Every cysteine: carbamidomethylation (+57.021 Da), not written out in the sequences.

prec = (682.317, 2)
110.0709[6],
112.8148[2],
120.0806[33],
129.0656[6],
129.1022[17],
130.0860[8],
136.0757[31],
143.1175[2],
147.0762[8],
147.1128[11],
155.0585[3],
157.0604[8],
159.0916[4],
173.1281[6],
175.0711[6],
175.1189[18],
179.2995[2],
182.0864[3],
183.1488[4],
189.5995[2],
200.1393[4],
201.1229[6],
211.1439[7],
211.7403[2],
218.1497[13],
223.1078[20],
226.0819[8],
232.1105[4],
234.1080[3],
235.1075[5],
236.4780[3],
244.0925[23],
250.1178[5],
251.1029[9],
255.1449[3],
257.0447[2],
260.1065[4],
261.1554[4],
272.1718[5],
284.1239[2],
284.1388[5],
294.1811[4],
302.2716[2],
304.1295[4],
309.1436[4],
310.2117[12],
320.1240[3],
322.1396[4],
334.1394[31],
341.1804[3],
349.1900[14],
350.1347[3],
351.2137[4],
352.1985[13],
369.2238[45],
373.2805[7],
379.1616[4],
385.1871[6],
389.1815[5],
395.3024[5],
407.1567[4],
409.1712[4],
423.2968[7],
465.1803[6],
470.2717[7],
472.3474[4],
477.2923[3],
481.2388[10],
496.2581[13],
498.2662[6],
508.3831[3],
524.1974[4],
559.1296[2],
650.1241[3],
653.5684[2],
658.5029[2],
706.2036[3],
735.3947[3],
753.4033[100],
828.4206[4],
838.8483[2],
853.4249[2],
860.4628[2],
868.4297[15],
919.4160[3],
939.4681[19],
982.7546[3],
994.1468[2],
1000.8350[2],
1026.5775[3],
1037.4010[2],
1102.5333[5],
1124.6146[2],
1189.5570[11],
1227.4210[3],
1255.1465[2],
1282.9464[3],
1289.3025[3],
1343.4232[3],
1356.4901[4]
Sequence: SSSYADPWTPPR 0.99
Calculated monoisotopic mass: 1362.6204 Da
Intensity explained: 52%
Bond coverage: 9 of 11
Protein: Actin-binding LIM protein 3 (ABLIM3, O94929)
Position in protein: 535-546
Residues whose order the peaks leave open: P7-W8
Marked peaks: y6 at 753.4033 | y3 at 369.2238 | Imm-Y at 136.0757 | b3-H2O at 244.0925 | int SY-CO at 223.1078 | y8 at 939.4681 | y1 at 175.1189 | y7 at 868.4297 | y3-NH3 at 352.1985 | y10 at 1189.5570 | int SY at 251.1029 | a2 at 147.0762 | b2-H2O at 157.0604 | y4 at 470.2717 | b2 at 175.0711 | int PWT at 385.1871 | int PW at 284.1388 | y2 at 272.1718 | y9 at 1102.5333 | int YA at 235.1075 | int SYA-H2O at 304.1295 | int SYA at 322.1396 | Imm-W at 159.0916 | b4-H2O at 407.1567 | y3-H2O at 351.2137 | int SSYA at 409.1712 | y2-NH3 at 255.1449 | a3 at 234.1080 | y6-H2O at 735.3947 | int YAD at 350.1347 | int ADP at 284.1239

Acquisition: Sample: Homo sapiens. Sample conditions: clinical group: histologically normal; time: adult; material: liver; extract: basic reversed-phase peptide fractionation; method: basic reversed-phase fractionation, LTQ Orbitrap Elite; fraction: 03. Enzyme: trypsin. Fragmentation was done with HCD.